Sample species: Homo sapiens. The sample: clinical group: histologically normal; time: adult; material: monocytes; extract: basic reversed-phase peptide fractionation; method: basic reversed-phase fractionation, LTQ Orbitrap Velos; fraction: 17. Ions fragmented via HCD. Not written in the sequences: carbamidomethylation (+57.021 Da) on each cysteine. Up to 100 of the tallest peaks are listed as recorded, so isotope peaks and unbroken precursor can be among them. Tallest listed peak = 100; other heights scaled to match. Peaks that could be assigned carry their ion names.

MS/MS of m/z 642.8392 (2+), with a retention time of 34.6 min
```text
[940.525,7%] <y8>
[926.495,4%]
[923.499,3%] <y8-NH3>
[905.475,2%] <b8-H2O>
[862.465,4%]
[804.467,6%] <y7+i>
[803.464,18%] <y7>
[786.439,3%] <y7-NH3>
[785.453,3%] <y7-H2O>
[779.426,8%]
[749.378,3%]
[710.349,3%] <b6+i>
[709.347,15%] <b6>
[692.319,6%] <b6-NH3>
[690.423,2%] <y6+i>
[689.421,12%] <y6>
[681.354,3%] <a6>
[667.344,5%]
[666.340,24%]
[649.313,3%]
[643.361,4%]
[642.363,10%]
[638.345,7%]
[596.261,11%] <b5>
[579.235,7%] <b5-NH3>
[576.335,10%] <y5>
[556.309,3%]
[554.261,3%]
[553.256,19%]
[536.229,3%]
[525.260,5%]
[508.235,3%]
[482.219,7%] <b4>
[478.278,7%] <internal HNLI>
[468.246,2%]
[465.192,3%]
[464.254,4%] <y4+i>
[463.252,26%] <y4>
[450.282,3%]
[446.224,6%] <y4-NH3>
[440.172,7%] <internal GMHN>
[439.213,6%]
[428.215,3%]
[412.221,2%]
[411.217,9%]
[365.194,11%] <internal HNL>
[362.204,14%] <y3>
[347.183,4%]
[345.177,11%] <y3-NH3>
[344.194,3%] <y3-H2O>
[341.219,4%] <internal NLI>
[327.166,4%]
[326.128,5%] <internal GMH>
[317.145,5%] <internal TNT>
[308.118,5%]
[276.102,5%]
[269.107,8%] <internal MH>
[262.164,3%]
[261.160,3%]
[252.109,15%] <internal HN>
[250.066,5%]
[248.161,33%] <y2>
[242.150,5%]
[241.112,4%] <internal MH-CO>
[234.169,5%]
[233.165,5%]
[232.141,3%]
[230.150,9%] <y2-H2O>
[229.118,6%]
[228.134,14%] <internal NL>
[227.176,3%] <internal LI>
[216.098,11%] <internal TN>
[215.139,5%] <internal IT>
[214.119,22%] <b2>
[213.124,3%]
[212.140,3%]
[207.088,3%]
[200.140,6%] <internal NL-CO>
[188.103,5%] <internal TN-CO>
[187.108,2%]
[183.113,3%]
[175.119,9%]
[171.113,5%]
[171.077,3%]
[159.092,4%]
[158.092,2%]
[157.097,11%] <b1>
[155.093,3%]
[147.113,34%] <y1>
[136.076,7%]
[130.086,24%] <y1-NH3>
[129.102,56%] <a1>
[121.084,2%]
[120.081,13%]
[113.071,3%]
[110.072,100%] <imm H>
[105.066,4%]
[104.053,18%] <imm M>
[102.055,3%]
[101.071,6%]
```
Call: (+43.01)-LGMHNLITNTK
Match confidence: near certain
Monoisotopic mass: 1283.6656 Da
Intensity explained: 69%
Bonds covered: 10 of 10
Protein: Tropomodulin-3 (TMOD3, Q9NYL9)
Protein positions: 138-148
Organism: Homo sapiens
Observed mass: 1283.664 Da